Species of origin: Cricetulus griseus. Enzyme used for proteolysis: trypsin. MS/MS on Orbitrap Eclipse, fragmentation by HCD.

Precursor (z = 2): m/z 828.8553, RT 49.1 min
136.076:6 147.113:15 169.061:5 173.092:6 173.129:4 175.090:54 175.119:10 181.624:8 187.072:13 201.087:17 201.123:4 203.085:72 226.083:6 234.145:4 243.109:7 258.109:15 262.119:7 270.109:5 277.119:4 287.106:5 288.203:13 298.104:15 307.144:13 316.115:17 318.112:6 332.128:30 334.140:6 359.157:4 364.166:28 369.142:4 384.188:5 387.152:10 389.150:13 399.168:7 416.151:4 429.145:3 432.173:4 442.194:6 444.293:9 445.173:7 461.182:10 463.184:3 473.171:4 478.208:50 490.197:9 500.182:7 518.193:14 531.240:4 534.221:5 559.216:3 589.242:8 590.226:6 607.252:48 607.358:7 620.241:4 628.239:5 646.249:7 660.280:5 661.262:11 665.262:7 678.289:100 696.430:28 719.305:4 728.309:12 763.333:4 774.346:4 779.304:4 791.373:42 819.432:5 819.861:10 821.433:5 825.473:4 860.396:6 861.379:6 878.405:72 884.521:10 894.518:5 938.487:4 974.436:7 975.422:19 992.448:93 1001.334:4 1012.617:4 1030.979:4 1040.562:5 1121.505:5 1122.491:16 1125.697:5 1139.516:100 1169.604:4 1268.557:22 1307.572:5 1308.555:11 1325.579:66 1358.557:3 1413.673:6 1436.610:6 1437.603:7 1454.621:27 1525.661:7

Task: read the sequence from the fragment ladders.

Precursor m/z 828.8553 at 2+ works out to 1655.696 Da neutral mass.

y ions read from the C-terminal end; the starting point is water plus a proton (19.018):
y1 147.113: +128.095 = K
y2 307.144: +160.031 = C(+57.02)
y3 364.166: +57.022 = G
y4 478.208: +114.042 = N
y5 607.252: +129.044 = E
y6 678.289: +71.037 = A
y7 791.373: +113.084 = L/I
y8 878.405: +87.032 = S
y9 992.448: +114.043 = N
y10 1139.516: +147.068 = F
y11 1268.557: +129.041 = E
y12 1325.579: +57.022 = G
y13 1454.621: +129.042 = E
y14 1525.661: +71.040 = A
Interval from the last y ion to the full peptide (MH+): 131.04 = M

Here is the b series, read from the N-terminus and starting from a proton (1.007):
b2 203.085: +202.078 = a gap that fits A + M, or D + S, or T + T (order open)
b3 332.128: +129.043 = E
b4 389.150: +57.022 = G
b5 518.193: +129.043 = E
b6 665.262: +147.069 = F
b7 779.304: +114.042 = N

So the match is MAEGEFNSLAENGC[+57.0215]K, and its mass works out to 1655.692 Da. The masses do not tell L from I, so that choice is not read from the ladders.

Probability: 99%
Annotated peaks: 147.113 = y1; 169.061 = int. EG-H2O; 173.092 = int. AE-CO; 173.129 = int. SL-CO; 175.090 = a2; 187.072 = int. EG; 201.087 = int. AE; 201.123 = int. SL; 203.085 = b2; 258.109 = int. AEG; 262.119 = int. FN; 277.119 = int. EF; 298.104 = int. EGE-H2O; 307.144 = y2; 316.115 = int. EGE; 332.128 = b3; 334.140 = int. GEF; 364.166 = y3; 387.152 = int. AEGE; 389.150 = b4; 461.182 = y4-NH3; 463.184 = int. EGEF; 478.208 = y4; 490.197 = a5; 500.182 = b5-H2O; 518.193 = b5; 589.242 = y5-H2O; 590.226 = y5-NH3; 607.252 = y5; 660.280 = y6-H2O; 661.262 = y6-NH3; 665.262 = b6; 678.289 = y6; 719.305 = y13-NH3^2; 763.333 = y14^2; 774.346 = y7-NH3; 779.304 = b7; 791.373 = y7; 860.396 = y8-H2O; 861.379 = y8-NH3; 878.405 = y8; 974.436 = y9-H2O; 975.422 = y9-NH3; 992.448 = y9; 1121.505 = y10-H2O; 1122.491 = y10-NH3; 1139.516 = y10; 1268.557 = y11; 1307.572 = y12-H2O; 1308.555 = y12-NH3; 1325.579 = y12; 1436.610 = y13-H2O; 1437.603 = y13-NH3; 1454.621 = y13; 1525.661 = y14